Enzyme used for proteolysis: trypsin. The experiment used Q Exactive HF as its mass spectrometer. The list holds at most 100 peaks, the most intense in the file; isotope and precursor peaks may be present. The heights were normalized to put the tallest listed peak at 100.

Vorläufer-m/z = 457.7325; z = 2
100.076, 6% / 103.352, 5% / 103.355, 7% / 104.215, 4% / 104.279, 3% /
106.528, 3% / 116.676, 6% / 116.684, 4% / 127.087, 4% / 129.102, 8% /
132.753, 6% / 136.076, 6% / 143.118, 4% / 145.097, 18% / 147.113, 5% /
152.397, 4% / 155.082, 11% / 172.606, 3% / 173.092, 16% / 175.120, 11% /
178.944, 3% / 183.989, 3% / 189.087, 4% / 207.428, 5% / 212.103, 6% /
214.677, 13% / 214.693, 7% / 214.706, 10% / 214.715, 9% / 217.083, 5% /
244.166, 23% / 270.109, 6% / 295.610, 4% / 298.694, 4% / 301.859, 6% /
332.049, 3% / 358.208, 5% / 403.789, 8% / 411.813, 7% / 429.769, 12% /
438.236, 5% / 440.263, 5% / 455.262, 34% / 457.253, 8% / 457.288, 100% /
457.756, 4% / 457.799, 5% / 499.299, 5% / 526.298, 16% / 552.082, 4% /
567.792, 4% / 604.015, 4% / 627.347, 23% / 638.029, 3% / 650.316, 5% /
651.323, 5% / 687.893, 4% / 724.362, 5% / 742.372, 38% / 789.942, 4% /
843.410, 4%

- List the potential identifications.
  ATDTAPNPK
Confidence in the match: 0.99

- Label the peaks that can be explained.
  y(1)+: 147.11
y(2)+: 244.17
y(3)+: 358.21
y(4)+: 455.26
y(5)+: 526.30
y(6)+: 627.35
y(7)+: 742.37
b(2)+: 173.09
y(1)-H2O+: 129.10
y(4)-NH3+: 438.24
y(7)-H2O+: 724.36
b(2)-H2O+: 155.08
b(3)-H2O+: 270.11
a(2)+: 145.10
int. TD-CO: 189.09
int. PN: 212.10
int. TD: 217.08

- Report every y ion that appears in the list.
  y1, y2, y3, y4, y5, y6 and y7.

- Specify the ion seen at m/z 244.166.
  m/z 244.166 is due to y(2)+, that is, the last 2 residues (PK), charge 1+.

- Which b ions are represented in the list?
  b2.